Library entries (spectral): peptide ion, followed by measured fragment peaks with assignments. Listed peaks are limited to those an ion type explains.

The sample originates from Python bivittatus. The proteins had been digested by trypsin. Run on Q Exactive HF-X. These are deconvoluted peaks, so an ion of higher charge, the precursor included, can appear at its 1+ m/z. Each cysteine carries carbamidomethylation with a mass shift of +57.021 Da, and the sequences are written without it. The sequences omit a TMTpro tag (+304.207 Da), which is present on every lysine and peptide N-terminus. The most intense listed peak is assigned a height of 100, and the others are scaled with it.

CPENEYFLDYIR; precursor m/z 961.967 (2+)
120.081	6	Imm-F
136.076	11	Imm-Y
175.119	22	y1
271.176	5	y2-NH3
288.203	5	y2
305.214	10	whole tag
434.240	3	y3-NH3
437.250	20	a1
451.266	60	y3
465.245	45	b1
470.188	4	int. PENE
566.294	5	y4
691.340	7	b3
805.382	4	b4
826.444	5	y6
934.425	19	b5
989.508	16	y7
1097.488	10	b6
1118.550	5	y8
1215.566	4	y9-NH3
1232.594	15	y9
1244.558	7	b7
1440.670	4	y11-H2O
1458.690	61	y11
1472.667	11	b9
1618.717	6	b10-NH3
1922.925	100	p
Match probability: 99%

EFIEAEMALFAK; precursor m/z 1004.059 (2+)
120.081	5	Imm-F
305.215	16	whole tag
406.263	7	a1
434.257	43	b1
451.320	46	y1
522.358	34	y2
553.330	7	a2
581.326	35	b2
666.415	8	a3
669.426	39	y3
694.410	30	b3
782.510	24	y4
795.458	4	a4
823.453	39	b4
853.547	20	y5
894.490	24	b5
984.588	15	y6
995.544	7	p-NH3²⁺
1023.533	54	b6
1113.630	11	y7
1154.574	37	b7
1184.667	15	y8
1225.610	57	b8
1313.714	12	y9
1338.695	33	b9
1426.793	6	y10
1485.763	13	b10
1556.800	8	b11
1573.859	7	y11
2007.113	100	p
Match probability: 99%

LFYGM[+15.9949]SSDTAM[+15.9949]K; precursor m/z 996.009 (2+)
305.215	41	whole tag
390.304	30	a1
418.299	100	b1
451.320	49	y1
534.359	26	y2-CH4SO
537.372	15	a2
565.368	60	b2
598.356	12	y2
605.395	15	y3-CH4SO
700.436	30	a3
706.443	33	y4-CH4SO
728.431	34	b3
770.441	20	y4
785.453	18	b4
868.489	10	b5-CH4SO
908.503	10	y6-CH4SO
1059.533	12	y7
1157.581	30	b8-CH4SO
1199.591	22	y9-CH4SO
1221.579	14	b8
1258.628	11	b9-CH4SO
1329.667	13	b10-CH4SO
1362.653	15	y10-CH4SO
1509.724	22	y11-CH4SO
Match probability: 99%

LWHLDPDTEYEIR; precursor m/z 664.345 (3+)
110.072	60	Imm-H
136.076	5	Imm-Y
159.092	6	Imm-W
175.119	14	y1
213.087	6	int. DP
251.151	4	int. HL
288.203	23	y2
305.214	6	whole tag
324.145	4	int. WH
366.177	8	int. HLD
390.303	7	a1
418.299	36	b1
443.177	4	int. PDTE
576.383	9	a2
580.309	12	y4
604.378	38	b2
709.351	4	y5
713.441	86	a3
735.283	4	int. PDTEYE
741.436	40	b3
810.400	36	y6
854.521	5	b4
925.427	11	y7
969.547	38	b5
1004.469	4	y8-H2O
1022.479	100	y8
1137.506	18	y9
1250.590	9	y10
1387.649	4	y11
Match probability: 99%

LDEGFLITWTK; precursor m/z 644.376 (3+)
120.081	44	Imm-F
159.092	34	Imm-W
197.129	2	int. IT-H2O
215.139	5	int. IT
260.139	8	int. TW-CO
288.134	6	int. TW
305.214	10	whole tag
418.299	9	b1
451.320	44	y1
533.326	11	b2
534.357	4	y2-H2O
552.368	60	y2
662.368	8	b3
719.390	49	b4
738.447	24	y3
821.484	2	y4-H2O
838.462	16	a5
839.497	22	y4
866.458	100	b5
951.549	5	a6
979.542	55	b6
1092.624	8	b7
1175.662	11	b8-H2O
1193.668	2	b8
1361.742	5	b9-H2O
Match probability: 99%

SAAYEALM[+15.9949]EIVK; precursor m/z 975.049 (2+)
305.214	22	whole tag
392.246	27	b1
451.320	100	y1
463.283	24	b2
534.321	42	b3
550.389	48	y2
663.472	26	y3
669.389	11	a4
697.384	33	b4
792.516	17	y4
826.427	54	b5
875.553	29	y5-CH4SO
897.464	70	b6
939.551	8	y5
988.637	14	y6-CH4SO
1010.548	57	b7
1059.673	15	y7-CH4SO
1093.585	19	b8-CH4SO
1157.584	13	b8
1188.716	12	y8-CH4SO
1222.628	28	b9-CH4SO
1286.626	19	b9
1335.712	21	b10-CH4SO
1351.778	10	y9-CH4SO
1399.712	12	b10
1434.780	16	b11-CH4SO
1498.780	10	b11
1949.089	76	p
Match probability: 99%